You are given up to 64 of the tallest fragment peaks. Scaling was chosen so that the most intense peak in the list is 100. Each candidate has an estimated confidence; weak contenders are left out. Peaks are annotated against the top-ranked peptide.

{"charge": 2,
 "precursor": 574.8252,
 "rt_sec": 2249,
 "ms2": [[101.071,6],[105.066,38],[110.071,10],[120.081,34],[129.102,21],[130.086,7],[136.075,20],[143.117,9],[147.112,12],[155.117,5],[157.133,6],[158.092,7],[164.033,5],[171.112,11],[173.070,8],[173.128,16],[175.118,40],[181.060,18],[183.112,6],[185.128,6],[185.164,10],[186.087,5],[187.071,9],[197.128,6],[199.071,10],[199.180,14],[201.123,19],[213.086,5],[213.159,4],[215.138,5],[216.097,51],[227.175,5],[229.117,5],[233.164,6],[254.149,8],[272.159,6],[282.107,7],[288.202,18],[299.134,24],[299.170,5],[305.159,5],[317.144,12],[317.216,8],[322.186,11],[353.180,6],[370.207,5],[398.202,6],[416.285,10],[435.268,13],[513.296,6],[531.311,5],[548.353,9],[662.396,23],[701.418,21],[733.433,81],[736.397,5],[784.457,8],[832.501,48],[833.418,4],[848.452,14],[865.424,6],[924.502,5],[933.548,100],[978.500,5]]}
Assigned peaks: 175.118 y1, 322.186 y2, 435.268 y3, 548.353 y4, 662.396 y5, 733.433 y6, 832.501 y7, 933.548 y8, 531.311 y9 2+, 216.097 b2, 317.144 b3, 158.092 y1-NH3, 305.159 y2-NH3, 199.071 b2-NH3, 299.134 b3-H2O, 398.202 b4-H2O, 143.117 internal VA-CO, 171.112 internal VA, 173.128 internal TV-CO, 183.112 internal TV-H2O, 186.087 internal AN, 199.180 internal LI-CO, 201.123 internal TV, 227.175 internal LI, 254.149 internal TVA-H2O, 272.159 internal TVA, 299.170 internal ANL, 101.071 Q immonium, 120.081 F immonium
Proposed peptide: SQTVANLIFR
Estimated probability: 0.99
Other candidates: -
Share of listed intensity explained: 64%
Bond coverage: 9 of 9
Stretches of unproven order: none

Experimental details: Recorded for this sample: organism: Homo sapiens; material: ancient dental calculus; protein fraction: insoluble (GuHCl). The digestion used trypsin.